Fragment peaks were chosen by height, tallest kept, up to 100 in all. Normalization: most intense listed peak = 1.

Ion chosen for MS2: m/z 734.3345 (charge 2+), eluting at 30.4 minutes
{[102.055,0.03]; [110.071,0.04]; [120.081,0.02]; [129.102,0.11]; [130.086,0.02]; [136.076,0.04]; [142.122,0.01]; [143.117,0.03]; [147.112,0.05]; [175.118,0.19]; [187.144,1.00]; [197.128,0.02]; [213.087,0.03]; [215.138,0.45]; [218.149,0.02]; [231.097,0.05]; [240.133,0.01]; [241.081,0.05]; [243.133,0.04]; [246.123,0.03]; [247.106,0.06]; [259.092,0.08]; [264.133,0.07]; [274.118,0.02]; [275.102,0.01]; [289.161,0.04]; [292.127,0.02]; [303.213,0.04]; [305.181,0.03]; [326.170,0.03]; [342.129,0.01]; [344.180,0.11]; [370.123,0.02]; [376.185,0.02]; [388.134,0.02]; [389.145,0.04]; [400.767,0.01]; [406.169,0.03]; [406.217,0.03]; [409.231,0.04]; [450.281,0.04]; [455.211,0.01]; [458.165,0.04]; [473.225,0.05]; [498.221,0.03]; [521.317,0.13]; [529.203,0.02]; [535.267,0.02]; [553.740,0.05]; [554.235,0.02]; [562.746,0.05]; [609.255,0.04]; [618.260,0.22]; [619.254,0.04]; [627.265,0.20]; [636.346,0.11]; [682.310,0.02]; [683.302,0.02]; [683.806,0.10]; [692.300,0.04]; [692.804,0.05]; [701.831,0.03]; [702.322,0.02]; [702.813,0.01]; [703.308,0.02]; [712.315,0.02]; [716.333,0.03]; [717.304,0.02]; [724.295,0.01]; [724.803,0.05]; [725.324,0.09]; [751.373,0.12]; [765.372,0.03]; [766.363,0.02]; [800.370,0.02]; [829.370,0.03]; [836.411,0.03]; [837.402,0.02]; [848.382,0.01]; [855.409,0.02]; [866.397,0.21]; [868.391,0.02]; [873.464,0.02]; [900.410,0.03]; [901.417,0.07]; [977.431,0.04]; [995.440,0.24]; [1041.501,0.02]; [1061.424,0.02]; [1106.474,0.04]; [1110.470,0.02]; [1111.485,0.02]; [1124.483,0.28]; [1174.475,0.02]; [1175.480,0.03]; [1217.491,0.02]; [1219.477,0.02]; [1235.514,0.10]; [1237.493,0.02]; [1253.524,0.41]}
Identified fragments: {"175.12": "y1", "303.21": "y2", "450.28": "y3", "521.32": "y4", "636.35": "y5", "751.37": "y6", "376.19": "y6++", "866.40": "y7", "995.44": "y8", "498.22": "y8++", "1124.48": "y9", "562.75": "y9++", "1253.52": "y10", "627.27": "y10++", "683.81": "y11++", "215.14": "b2", "344.18": "b3", "473.23": "b4", "848.38": "y7-H2O", "977.43": "y8-H2O", "1106.47": "y9-H2O", "553.74": "y9-H2O++", "554.24": "y9-NH3++", "1235.51": "y10-H2O", "618.26": "y10-H2O++", "197.13": "b2-H2O", "326.17": "b3-H2O", "455.21": "b4-H2O", "187.14": "a2", "725.32": "parent-H2O++", "231.10": "int EE-CO", "241.08": "int EE-H2O", "243.13": "int LE", "259.09": "int EE", "370.12": "int EEE-H2O", "388.13": "int EEE", "102.06": "imm. E", "120.08": "imm. F"}
Candidates:
  TLEEEDDDAFKR [99%]
Chemical formula: C61H94N16O26 | Mass error: +1.3 ppm | Share of listed intensity explained: 73% | Backbone bonds with an ion: 11 of 11 | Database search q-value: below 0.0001 | Protein: Large ribosomal subunit protein uL18 (A0A7M7GB40) | Protein positions: 210-221 | Measured neutral mass: 1466.654 Da
Probable second peptide in the scan: QYNC(+57.02)AFM(+15.99)ETSAK (2+), giving y1 147.11, y2 218.15, b2 292.13, y3 305.18, b3 406.17, y5 535.27, y6 682.31, y7 829.37, y8 900.41

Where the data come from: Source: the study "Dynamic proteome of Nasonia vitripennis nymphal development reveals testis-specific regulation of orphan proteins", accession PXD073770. Organism of origin: Nasonia vitripennis. Protein digestion was performed with trypsin. Tandem mass spectra were obtained on Q Exactive HF.